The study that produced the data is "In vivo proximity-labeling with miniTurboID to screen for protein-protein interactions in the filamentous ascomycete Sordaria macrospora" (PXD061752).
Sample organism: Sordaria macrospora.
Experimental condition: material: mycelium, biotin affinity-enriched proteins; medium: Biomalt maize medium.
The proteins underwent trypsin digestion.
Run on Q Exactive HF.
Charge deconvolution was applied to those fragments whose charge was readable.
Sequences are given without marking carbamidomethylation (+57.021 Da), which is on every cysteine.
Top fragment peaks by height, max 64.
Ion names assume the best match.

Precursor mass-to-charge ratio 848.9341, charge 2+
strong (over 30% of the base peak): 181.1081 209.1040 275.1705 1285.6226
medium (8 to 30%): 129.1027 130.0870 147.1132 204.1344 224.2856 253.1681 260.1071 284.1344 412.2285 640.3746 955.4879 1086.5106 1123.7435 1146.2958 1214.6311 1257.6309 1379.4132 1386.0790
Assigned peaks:
y1 +K 147.1132
y2 +G 204.1344
y3 +A 275.1705
y4 +H 412.2285
b5 640.3746
b7 +WE 955.4879
b10 +MQA 1285.6226
y1-H2O 129.1027
y1-NH3 130.0870
b2-NH3 253.1681
a10 1257.6309
int(AH-CO) 181.1081
int(AH) 209.1040
int(MQ) 260.1071
Proposed peptide: LREQIWEMQAHAGK
Certainty: probable
Formula: C74H117N23O21S; Monoisotopic mass: 1695.8515 Da; Precursor mass error: +1.3 ppm; Bond coverage: 6 of 13; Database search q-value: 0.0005; Protein: Uncharacterized protein (SMACR_05559, A0A8S8ZTV1); Measured neutral mass: 1695.854 Da